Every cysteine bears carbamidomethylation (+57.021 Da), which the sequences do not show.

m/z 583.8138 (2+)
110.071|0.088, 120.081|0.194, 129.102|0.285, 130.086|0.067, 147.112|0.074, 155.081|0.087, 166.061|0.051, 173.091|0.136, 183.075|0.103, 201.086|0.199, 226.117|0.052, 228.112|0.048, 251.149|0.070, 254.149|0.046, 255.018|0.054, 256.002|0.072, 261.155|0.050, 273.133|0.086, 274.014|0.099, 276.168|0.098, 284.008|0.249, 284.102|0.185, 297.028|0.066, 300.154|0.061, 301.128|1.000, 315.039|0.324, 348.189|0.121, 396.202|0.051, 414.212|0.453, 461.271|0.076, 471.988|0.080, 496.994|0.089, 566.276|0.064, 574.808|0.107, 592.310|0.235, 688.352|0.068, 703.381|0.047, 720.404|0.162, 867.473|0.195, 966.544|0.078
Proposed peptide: EAVFKMLSNK
Confidence: confident, 99%
Mods: none
Molecular formula: C52H87N13O15S
Explained intensity: 40%
Cleavages seen: 8 of 9
From protein: Ubiquitin-like protein 7 (UBL7, Q96S82)
Protein positions: 128-137
Protein's organism: Homo sapiens
Observed mass: 1165.613 Da
Labelled peaks: 120.081 is imm. F, 129.102 is y1-H2O, 130.086 is y1-NH3, 147.112 is y1, 173.091 is a2, 183.075 is b2-H2O, 201.086 is b2, 261.155 is y2, 300.154 is b3, 348.189 is y3, 461.271 is y4, 574.808 is prec-H2O^2, 592.310 is y5, 688.352 is b6-H2O, 703.381 is y6-NH3, 720.404 is y6, 867.473 is y7, 966.544 is y8

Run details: Species: Homo sapiens. Protease used: trypsin. Ion dissociation was performed by HCD.